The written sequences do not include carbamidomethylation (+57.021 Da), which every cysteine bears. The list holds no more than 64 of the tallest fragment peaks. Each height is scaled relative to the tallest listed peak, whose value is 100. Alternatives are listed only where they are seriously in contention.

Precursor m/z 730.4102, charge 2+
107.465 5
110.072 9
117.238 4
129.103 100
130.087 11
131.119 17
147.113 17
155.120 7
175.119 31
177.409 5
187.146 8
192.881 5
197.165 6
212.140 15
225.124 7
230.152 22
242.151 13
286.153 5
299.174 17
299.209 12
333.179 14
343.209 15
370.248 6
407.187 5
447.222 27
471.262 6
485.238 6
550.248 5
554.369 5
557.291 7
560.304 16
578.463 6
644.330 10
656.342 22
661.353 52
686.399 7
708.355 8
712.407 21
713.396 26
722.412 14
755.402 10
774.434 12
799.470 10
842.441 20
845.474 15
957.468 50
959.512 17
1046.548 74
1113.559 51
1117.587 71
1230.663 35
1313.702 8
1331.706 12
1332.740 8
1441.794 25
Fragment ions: 129.10: y1-H2O, 130.09: y1-NH3, 147.11: y1, 212.14: b2-H2O, 230.15: b2, 299.17: internal NAI, 333.18: y3, 447.22: y4, 471.26: y9-H2O 2+, 560.30: y5, 644.33: y6-NH3, 661.35: y6, 774.43: y7, 799.47: b8, 845.47: y8, 959.51: y9, 1046.55: y10, 1117.59: y11, 1230.66: y12, 1313.70: b13, 1331.71: y13
Sequence: KTIASNAITINGEK, 0.99
Modifications: none; Elemental formula: C62H110N18O22; Theoretical neutral mass: 1458.8042 Da; Precursor mass error: +1.1 ppm; From protein: Tyrosine--tRNA ligase (tyrS, A0AB37VG51); Position in protein: 377-390; Protein's organism: Enterobacter cloacae; Observed mass: 1458.806 Da

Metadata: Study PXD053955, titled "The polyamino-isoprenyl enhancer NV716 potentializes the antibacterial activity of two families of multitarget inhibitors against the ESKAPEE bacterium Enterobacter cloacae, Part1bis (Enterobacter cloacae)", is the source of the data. The sample was sourced from Enterobacter cloacae. The proteins were cleaved with trypsin. Which instrument? Q Exactive Plus. These are deconvoluted peaks, so an ion of higher charge, the precursor included, can appear at its 1+ m/z.